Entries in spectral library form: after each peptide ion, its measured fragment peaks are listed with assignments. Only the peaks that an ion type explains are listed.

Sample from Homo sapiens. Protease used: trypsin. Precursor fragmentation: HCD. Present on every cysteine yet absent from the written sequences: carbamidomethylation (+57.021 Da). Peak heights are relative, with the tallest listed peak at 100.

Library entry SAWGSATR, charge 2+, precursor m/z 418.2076
> (131.082,27) <a2>
> (159.078,13) <b2>
> (159.093,60) <imm. W>
> (175.119,9) <y1>
> (230.130,1) <internal-AW-CO>
> (244.109,1) <internal-WG>
> (258.125,4) <internal-AW>
> (259.142,3) <y2-NH3>
> (276.167,2) <y2>
> (330.175,1) <y3-NH3>
> (330.659,62) <y6-NH3++>
> (339.173,6) <y6++>
> (345.157,1) <b3>
> (347.205,6) <y3>
> (402.179,1) <b4>
> (434.237,18) <y4>
> (473.250,4) <y5-H2O>
> (474.233,2) <y5-NH3>
> (491.258,100) <y5>
> (660.316,3) <y6-NH3>
> (677.338,55) <y6>
Chance of being right: 99%

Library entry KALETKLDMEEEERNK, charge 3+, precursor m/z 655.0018
> (129.103,100) <y1-H2O>
> (129.113,4) <imm. R>
> (130.087,2) <y1-NH3>
> (147.114,3) <y1>
> (157.135,11) <internal-AL-CO>
> (182.130,8) <b2-H2O>
> (183.114,14) <b2-NH3>
> (185.130,8) <internal-AL>
> (200.140,4) <b2>
> (212.141,4) <internal-TK-H2O>
> (213.088,2) <internal-ET-H2O>
> (215.140,3) <internal-LE-CO>
> (219.082,2) <internal-DM-CO>
> (230.151,16) <internal-TK>
> (231.099,3) <internal-ET>
> (243.136,4) <internal-LE>
> (244.132,2) <y2-NH3>
> (247.077,2) <internal-DM>
> (261.092,4) <internal-ME>
> (261.157,8) <y2>
> (295.215,4) <b3-H2O>
> (296.196,2) <b3-NH3>
> (313.225,2) <b3>
> (344.185,4) <internal-LET>
> (417.261,18) <y3>
> (424.259,3) <b4-H2O>
> (425.243,3) <b4-NH3>
> (442.267,3) <b4>
> (458.265,4) <internal-TKLD>
> (507.279,2) <b9-NH3++>
> (525.305,8) <b5-H2O>
> (529.278,2) <y4-NH3>
> (532.743,4) <y8++>
> (543.320,3) <b5>
> (546.303,23) <y4>
> (657.337,2) <y5-H2O>
> (675.348,20) <y5>
> (752.864,3) <y12-NH3++>
> (761.370,4) <y12++>
> (761.871,7) <y12++ isotope>
> (786.381,7) <y6-H2O>
> (787.362,7) <y6-NH3>
> (804.391,21) <y6>
> (882.439,3) <y14++>
> (899.527,3) <b8>
> (915.424,7) <y7-H2O>
> (917.946,6) <y15++>
> (933.434,16) <y7>
> (1047.455,4) <y8-NH3>
> (1064.474,25) <y8>
> (1162.488,4) <y9-NH3>
> (1179.506,27) <y9>
> (1292.591,14) <y10>
Chance of being right: 99%

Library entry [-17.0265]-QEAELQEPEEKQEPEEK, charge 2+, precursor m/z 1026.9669
> (129.102,6) <y1-H2O>
> (130.085,3) <y1-NH3>
> (147.112,6) <y1>
> (201.087,32) <internal-EA>
> (241.081,5) <b2>
> (242.150,7) <internal-LQ>
> (258.107,21) <internal-QE>
> (258.145,7) <y2-H2O>
> (276.155,19) <y2>
> (312.118,23) <b3>
> (314.169,6) <internal-AEL>
> (356.143,7) <internal-EPE>
> (371.192,8) <internal-ELQ>
> (413.165,5) <a4>
> (441.161,79) <b4>
> (502.250,75) <y4>
> (554.245,51) <b5>
> (621.796,9) <y10++>
> (631.289,8) <y5>
> (682.300,6) <b6>
> (741.333,17) <y6-H2O>
> (742.334,18) <y6-NH3>
> (759.347,6) <y6>
> (806.890,17) <y13++>
> (811.348,31) <b7>
> (871.394,5) <y14++>
> (887.449,16) <y7>
> (1018.459,27) <precursor-NH3++>
> (1225.549,6) <y10-NH3>
> (1242.580,100) <y10>
> (1354.608,8) <y11-NH3>
> (1371.624,35) <y11>
> (1499.707,8) <y12>
> (1551.665,25) <b13>
Chance of being right: 99%